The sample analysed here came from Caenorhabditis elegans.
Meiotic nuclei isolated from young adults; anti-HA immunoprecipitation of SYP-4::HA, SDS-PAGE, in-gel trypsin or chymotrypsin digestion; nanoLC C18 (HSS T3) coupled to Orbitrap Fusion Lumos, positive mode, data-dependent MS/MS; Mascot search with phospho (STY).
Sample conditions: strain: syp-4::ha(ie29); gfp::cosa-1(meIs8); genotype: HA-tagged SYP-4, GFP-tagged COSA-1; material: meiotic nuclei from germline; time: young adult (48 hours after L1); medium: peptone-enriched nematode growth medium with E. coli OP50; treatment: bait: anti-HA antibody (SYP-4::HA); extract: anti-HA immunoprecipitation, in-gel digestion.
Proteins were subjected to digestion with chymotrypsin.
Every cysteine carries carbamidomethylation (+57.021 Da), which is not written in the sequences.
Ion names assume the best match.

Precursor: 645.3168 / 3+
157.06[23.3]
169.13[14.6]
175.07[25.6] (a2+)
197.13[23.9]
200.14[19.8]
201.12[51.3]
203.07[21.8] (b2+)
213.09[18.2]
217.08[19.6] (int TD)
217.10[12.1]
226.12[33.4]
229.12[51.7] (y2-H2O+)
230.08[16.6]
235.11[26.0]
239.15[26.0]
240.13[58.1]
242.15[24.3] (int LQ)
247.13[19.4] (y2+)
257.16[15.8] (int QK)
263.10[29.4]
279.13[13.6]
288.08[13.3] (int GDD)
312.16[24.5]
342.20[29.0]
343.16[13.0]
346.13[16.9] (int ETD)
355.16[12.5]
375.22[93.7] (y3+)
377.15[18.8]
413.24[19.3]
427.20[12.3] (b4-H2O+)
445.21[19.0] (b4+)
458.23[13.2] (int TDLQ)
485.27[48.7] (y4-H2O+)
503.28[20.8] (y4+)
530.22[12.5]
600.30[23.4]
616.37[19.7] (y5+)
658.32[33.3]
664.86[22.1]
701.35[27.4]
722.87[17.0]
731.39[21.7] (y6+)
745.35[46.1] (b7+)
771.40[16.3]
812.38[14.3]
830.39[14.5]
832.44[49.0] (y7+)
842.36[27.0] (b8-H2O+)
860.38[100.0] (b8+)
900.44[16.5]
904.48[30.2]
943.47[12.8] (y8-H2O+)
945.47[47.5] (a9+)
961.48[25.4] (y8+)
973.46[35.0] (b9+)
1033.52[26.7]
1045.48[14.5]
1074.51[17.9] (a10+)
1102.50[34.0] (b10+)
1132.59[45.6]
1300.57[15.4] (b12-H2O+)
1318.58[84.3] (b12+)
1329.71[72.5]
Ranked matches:
- SDKNKGDDLETDLQKDL | very high, 99%
Elemental formula: C79H132N22O34; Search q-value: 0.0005; Protein: Thioredoxin domain-containing protein (sco-1, Q17557); Residues: 31-47; Observed mass: 1932.929 Da